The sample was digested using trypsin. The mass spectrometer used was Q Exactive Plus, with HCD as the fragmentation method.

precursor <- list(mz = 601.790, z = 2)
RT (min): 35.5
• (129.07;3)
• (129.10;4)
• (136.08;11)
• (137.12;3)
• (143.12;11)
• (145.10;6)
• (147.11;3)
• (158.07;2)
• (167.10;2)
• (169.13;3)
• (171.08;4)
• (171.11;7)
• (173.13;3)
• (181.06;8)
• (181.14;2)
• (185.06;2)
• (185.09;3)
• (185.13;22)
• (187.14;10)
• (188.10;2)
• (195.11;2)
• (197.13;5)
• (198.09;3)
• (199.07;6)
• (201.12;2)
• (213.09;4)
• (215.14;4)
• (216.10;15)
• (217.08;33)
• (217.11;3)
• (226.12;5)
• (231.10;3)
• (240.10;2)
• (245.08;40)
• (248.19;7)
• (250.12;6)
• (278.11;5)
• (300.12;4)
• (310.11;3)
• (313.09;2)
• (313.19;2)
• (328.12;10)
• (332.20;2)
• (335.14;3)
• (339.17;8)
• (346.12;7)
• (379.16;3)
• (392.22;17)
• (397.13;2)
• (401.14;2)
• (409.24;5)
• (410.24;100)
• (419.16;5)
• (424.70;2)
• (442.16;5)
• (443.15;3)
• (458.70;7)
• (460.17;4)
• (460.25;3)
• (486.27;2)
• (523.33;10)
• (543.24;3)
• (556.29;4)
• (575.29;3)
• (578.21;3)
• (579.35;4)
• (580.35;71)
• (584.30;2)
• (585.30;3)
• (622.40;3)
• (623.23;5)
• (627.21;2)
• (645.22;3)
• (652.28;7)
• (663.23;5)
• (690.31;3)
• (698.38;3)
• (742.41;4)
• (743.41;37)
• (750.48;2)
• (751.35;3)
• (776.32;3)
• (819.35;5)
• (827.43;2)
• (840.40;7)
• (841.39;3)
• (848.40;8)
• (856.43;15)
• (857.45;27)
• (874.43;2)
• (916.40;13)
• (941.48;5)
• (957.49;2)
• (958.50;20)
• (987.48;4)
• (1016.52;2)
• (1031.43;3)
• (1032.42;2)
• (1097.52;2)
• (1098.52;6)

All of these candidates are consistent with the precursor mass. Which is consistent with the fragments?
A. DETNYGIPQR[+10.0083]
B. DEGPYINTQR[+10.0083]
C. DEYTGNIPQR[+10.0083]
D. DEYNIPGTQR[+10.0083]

Answer: A
Matches among the b and y ions: 12 for A, 4 for B, 6 for C and 4 for D.

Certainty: confident
Fragment assignments:
185.13,y1
313.19,y2
410.24,y3
523.33,y4
580.35,y5
743.41,y6
857.45,y7
958.50,y8
245.08,b2
346.12,b3
460.17,b4
623.23,b5
328.12,b3-18
442.16,b4-18
663.23,b6-17
217.08,a2
143.12,internal GI-28
171.11,internal GI
188.10,internal TN-28
198.09,internal TN-18
213.09,internal ET-18
216.10,internal TN
226.12,internal PQ
231.10,internal ET
250.12,internal NY-28
278.11,internal NY
335.14,internal NYG
379.16,internal TNY
136.08,Y immonium